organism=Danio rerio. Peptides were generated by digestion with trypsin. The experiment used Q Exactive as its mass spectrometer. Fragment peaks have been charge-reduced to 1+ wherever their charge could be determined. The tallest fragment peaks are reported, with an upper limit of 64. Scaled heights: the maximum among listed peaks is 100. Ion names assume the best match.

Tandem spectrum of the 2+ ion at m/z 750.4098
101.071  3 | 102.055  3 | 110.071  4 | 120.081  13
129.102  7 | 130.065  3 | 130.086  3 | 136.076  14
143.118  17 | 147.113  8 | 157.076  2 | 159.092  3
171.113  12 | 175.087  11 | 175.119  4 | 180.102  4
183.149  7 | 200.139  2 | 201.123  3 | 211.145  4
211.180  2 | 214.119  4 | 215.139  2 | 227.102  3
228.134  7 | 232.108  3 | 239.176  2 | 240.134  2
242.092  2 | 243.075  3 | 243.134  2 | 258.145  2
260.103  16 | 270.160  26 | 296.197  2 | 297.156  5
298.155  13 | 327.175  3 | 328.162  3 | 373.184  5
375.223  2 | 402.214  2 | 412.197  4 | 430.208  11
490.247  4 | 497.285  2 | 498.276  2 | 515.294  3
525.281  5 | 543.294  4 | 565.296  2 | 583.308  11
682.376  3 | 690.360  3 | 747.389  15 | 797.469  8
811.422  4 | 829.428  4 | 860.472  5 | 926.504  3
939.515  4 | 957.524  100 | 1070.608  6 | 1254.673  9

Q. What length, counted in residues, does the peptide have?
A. Residue count: 14.

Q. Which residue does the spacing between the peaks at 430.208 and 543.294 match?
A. The distance between the peaks is 113.086, which fits the residue mass of leucine or isoleucine (L/I), 113.084.

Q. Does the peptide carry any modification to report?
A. Yes. Reportable: oxidation on W4.

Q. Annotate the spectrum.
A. y1 147.11 | y3 375.22 | y4 490.25 | y6 690.36 | y7 747.39 | y8 860.47 | y9 957.52 | y10 1070.61 | b2 171.11 | b3 228.13 | b4 430.21 | b5 543.29 | y1-H2O 129.10 | y1-NH3 130.09 | y2-H2O 258.15 | y9-H2O 939.52 | y11-H2O 1254.67 | b4-H2O 412.20 | b5-H2O 525.28 | a2 143.12 | a3 200.14 | a4 402.21 | a5 515.29 | int IP-CO 183.15 | int SL 201.12 | int IP 211.15 | int GW(ox)-CO 232.11 | int GW(ox) 260.10 | int IGW(ox) 373.18 | int PIGSLD 583.31 | immonium E 102.06 | immonium W 159.09

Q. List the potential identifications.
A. GIGW(ox)IPIGSLDVEK, 90%

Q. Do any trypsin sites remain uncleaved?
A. It has none.

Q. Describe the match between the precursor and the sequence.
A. Computed m/z 750.4088, giving +1.3 ppm error.